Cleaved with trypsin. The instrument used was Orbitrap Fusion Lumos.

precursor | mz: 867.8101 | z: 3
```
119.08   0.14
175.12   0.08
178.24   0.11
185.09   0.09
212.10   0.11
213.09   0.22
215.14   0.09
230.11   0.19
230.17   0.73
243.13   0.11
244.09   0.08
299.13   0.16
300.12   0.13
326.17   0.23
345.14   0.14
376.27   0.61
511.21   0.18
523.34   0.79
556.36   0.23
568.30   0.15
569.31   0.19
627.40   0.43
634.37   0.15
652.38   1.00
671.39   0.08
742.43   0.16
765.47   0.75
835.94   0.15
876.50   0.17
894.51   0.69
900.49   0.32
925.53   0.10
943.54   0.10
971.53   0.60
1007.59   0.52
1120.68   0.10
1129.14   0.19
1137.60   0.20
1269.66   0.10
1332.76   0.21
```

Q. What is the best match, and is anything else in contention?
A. TQDPTK(tmt)APNSPDILEIEFK(tmt)
ID confidence: 99%
Not ruled out: none

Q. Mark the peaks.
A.
* 185.09 = int SP
* 212.10 = b2-H2O
* 213.09 = b2-NH3
* 215.14 = int LE-CO
* 230.11 = b2
* 230.17 = cleaved tag
* 243.13 = int LE
* 244.09 = int QD
* 299.13 = int PNS
* 300.12 = int SPD
* 326.17 = int PDI
* 345.14 = b3
* 376.27 = y1
* 511.21 = int PNSPD
* 523.34 = y2
* 556.36 = int PTK(tmt)
* 568.30 = int PDILE
* 627.40 = int PTK(tmt)A
* 634.37 = y3-H2O
* 652.38 = y3
* 671.39 = int DPTK(tmt)
* 765.47 = y4
* 876.50 = y5-H2O
* 894.51 = y5
* 900.49 = b6
* 943.54 = a7
* 971.53 = b7
* 1007.59 = y6
* 1120.68 = y7
* 1129.14 = y16++
* 1269.66 = b10
* 1332.76 = y9

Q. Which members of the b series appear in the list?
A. b2, b3, b6, b7 and b10.